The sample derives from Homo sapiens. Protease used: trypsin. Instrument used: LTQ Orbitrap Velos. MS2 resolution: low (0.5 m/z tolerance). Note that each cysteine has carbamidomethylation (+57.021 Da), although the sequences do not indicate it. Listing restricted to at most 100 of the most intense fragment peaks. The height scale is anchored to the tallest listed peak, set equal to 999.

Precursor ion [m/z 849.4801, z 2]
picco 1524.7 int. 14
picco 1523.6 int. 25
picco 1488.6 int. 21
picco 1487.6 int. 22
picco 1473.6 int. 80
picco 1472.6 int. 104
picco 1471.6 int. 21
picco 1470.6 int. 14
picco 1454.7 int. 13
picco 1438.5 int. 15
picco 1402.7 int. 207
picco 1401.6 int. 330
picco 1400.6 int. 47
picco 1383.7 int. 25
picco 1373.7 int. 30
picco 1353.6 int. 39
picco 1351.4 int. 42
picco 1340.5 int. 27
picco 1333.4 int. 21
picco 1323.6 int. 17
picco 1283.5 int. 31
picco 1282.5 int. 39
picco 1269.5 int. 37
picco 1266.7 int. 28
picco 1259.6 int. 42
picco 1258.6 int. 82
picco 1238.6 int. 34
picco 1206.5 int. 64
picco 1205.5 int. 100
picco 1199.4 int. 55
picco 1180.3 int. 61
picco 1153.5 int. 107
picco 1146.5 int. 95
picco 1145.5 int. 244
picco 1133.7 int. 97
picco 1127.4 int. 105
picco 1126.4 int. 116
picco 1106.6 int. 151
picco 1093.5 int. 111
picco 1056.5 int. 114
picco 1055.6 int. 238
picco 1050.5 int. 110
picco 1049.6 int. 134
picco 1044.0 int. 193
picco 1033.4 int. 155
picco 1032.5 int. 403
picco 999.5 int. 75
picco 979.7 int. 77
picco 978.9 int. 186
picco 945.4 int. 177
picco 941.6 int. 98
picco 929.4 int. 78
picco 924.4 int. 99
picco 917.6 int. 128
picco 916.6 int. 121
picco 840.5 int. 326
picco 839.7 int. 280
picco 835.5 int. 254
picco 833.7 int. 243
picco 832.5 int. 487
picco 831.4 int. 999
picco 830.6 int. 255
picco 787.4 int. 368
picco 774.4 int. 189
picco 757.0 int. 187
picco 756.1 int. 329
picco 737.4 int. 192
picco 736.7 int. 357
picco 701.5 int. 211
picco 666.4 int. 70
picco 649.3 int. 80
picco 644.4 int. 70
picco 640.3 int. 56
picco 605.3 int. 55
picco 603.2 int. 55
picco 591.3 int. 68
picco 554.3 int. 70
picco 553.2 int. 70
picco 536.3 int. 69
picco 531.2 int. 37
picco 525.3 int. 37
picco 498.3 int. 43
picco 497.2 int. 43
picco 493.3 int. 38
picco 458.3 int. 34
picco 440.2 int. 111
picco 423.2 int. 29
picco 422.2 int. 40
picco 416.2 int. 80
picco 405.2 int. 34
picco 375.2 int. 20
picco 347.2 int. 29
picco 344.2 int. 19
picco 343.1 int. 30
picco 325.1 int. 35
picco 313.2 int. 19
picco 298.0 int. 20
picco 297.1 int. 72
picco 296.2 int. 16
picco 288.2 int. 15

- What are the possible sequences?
  PLNDLLSATELDKIR - 0.90

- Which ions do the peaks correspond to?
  [(288.2, "y2"), (416.2, "y3"), (531.2, "y4"), (644.4, "y5"), (945.4, "y8"), (1032.5, "y9"), (1145.5, "y10"), (1258.6, "y11"), (1373.7, "y12"), (1487.6, "y13"), (325.1, "b3"), (440.2, "b4"), (553.2, "b5"), (666.4, "b6"), (1282.5, "b12"), (1523.6, "b14"), (422.2, "b4-H2O"), (536.3, "b5-NH3"), (649.3, "b6-NH3"), (297.1, "a3"), (525.3, "a5"), (840.5, "parent-H2O++"), (1033.4, "y9 isotope"), (1146.5, "y10 isotope"), (1259.6, "y11 isotope"), (1283.5, "b12 isotope"), (1488.6, "y13 isotope"), (1524.7, "b14 isotope")]

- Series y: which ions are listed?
  y2, y3, y4, y5, y8, y9, y10, y11, y12 and y13.

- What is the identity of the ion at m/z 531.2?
  It is y4 at m/z 531.2: the last 4 residues (DKIR), charge 1+.